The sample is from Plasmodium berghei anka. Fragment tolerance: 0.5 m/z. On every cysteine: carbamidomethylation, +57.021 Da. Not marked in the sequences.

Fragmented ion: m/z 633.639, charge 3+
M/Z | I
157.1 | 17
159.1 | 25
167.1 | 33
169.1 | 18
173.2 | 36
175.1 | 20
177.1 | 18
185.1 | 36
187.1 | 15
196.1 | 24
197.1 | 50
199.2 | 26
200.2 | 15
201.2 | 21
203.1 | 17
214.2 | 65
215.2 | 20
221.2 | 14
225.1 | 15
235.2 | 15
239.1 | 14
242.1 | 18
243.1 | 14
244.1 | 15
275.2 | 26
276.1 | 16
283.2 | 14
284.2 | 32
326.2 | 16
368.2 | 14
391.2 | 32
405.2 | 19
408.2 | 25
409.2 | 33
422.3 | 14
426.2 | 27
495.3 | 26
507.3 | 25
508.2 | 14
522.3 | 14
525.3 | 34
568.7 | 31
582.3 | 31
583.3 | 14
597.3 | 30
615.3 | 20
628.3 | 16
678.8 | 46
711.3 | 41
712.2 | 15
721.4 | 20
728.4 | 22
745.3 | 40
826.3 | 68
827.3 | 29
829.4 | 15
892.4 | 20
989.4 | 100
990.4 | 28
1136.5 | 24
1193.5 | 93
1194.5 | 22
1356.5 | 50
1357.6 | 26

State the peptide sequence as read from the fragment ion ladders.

Since the precursor at m/z 633.639 has charge 3+, its neutral mass is 1897.895 Da.

y fragments, read from the C-terminus, starting with one water and one proton (19.018):
y2 275.2: +256.2 = perhaps K/Q + K/Q
y3 422.3: +147.1 = F
y4 582.3: +160.0 = C(+57.02)
y5 711.3: +129.0 = E
y6 826.3: +115.0 = D
y7 989.4: +163.1 = Y
y8 1136.5: +147.1 = F
y9 1193.5: +57.0 = G
y10 1356.5: +163.0 = Y
From the final y ion to the whole peptide (MH+): 542.4 = a gap of unknown composition

Putting the steps together: {542.4}YGFYDECF{256.2}. This is not a full sequence.

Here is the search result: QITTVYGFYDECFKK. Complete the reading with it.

542.4 Da is QITTV, whose residues add up to 542.306.
256.2 Da is KK, whose residues add up to 256.190.
The peptide's calculated mass is 1897.892 Da.

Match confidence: very high
Annotation:
214.2 a2
225.1 b2-17
242.1 b2
275.2 y2
326.2 b3-17
405.2 y3-17
422.3 y3
426.2 b4-18
495.3 y7^2+
525.3 b5-18
568.7 y8^2+
582.3 y4
583.3 y4 isotope
597.3 y9^2+
678.8 y10^2+
711.3 y5
712.2 y5 isotope
728.4 y11^2+
826.3 y6
827.3 y6 isotope
829.4 y13^2+
892.4 b8-18
989.4 y7
990.4 y7 isotope
1136.5 y8
1193.5 y9
1194.5 y9 isotope
1356.5 y10
1357.6 y10 isotope